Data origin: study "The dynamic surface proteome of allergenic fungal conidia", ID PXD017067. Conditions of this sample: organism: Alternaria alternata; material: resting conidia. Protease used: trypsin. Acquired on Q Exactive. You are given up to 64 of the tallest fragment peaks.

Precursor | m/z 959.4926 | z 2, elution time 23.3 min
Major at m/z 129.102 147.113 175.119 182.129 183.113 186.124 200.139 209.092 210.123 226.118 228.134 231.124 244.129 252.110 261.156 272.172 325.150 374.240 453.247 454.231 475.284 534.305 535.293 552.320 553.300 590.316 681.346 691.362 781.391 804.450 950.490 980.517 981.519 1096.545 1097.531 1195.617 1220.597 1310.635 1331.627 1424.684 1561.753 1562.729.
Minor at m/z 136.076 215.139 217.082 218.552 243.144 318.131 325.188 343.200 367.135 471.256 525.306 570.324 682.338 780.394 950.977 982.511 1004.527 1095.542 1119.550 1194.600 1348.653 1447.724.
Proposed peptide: QVDKVQTDAELTDTINK
P(correct): 99%
Mods: none
Chemical formula: C80H136N22O32
Matched intensity: 55%
Specificity: one end was not made by the enzyme
Order taken from the database: Q1-V2, D3-K4, A9-E10
Fragment assignments: 147.11 y1, 261.16 y2, 374.24 y3, 475.28 y4, 590.32 y5, 691.36 y6, 804.45 y7, 1004.53 y9, 1119.55 y10, 1220.60 y11, 1348.65 y12, 1447.72 y13, 228.13 b2, 471.26 b4, 570.32 b5, 129.10 y1-H2O, 243.14 y2-H2O, 244.13 y2-NH3, 1331.63 y12-NH3, 210.12 b2-H2O, 325.15 b3-H2O, 453.25 b4-H2O, 454.23 b4-NH3, 552.32 b5-H2O, 553.30 b5-NH3, 200.14 a2, 950.49 parent-H2O^2, 950.98 parent-NH3^2, 215.14 int. LT, 217.08 int. TD, 318.13 int. TDT, 343.20 int. VDK